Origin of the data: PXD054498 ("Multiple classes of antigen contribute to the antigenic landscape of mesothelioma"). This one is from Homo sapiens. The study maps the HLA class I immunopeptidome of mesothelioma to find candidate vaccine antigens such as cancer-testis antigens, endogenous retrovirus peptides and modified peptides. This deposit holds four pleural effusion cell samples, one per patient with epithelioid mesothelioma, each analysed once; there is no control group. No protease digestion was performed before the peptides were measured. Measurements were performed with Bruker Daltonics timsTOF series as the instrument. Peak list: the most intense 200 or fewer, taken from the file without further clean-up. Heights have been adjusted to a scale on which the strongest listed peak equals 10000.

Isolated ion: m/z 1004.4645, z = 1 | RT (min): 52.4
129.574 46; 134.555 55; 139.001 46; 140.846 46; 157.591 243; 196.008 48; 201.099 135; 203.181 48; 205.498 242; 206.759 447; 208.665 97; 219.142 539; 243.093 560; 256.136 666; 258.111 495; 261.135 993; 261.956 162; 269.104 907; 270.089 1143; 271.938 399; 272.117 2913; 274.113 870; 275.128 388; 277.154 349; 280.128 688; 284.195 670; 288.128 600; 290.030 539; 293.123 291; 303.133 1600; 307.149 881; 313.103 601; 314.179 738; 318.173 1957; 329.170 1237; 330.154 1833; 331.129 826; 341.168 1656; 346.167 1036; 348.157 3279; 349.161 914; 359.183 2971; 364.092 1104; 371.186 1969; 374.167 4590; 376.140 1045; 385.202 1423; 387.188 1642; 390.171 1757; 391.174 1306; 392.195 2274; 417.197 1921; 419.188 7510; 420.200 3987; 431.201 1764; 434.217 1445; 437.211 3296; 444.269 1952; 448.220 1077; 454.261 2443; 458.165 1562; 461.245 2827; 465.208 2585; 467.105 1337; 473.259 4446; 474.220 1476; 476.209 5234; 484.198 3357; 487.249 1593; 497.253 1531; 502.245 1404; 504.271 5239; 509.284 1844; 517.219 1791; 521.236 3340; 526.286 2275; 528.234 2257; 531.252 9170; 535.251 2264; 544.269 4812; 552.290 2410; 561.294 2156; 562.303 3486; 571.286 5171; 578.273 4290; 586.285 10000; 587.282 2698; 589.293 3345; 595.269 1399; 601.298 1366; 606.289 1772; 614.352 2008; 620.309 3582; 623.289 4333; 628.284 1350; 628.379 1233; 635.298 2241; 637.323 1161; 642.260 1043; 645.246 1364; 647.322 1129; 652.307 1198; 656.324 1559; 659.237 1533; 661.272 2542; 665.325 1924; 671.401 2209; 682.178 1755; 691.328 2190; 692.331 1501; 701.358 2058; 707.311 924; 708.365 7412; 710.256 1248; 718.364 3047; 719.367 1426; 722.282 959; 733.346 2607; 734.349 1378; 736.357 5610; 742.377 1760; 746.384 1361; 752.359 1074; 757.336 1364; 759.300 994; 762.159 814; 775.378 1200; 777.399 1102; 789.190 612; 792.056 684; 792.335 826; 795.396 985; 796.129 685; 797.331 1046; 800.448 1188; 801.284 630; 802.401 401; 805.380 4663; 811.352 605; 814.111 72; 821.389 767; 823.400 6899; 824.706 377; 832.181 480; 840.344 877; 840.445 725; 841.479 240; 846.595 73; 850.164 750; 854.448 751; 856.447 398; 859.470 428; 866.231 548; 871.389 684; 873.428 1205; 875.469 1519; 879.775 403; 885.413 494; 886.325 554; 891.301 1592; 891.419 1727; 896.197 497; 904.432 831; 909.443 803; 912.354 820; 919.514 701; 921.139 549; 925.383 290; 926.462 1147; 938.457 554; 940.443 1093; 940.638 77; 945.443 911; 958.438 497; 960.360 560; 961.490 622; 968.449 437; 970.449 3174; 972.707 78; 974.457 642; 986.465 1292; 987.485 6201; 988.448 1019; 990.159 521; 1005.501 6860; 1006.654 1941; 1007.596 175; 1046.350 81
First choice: AEAFLGFSY
Conf.: 0.99
PTMs: none | Calculated monoisotopic mass: 1003.4651 Da | Precursor mass error: -7.8 ppm | Share of listed intensity explained: 23% | Bond coverage: 5 of 8 | Residues whose order the peaks leave open: A1-A3, L5-G6
Assignments: 272.117 b3; 318.173 internal-FLG; 348.157 internal-EAF; 349.161 internal-EAF M+1; 419.188 b4; 561.294 a6; 571.286 b6-H2O; 586.285 y5; 587.282 y5 M+1; 589.293 b6; 708.365 a7; 733.346 y6; 734.349 y6 M+1; 736.357 b7; 795.396 a8; 805.380 b8-H2O; 823.400 b8; 986.465 prec-H2O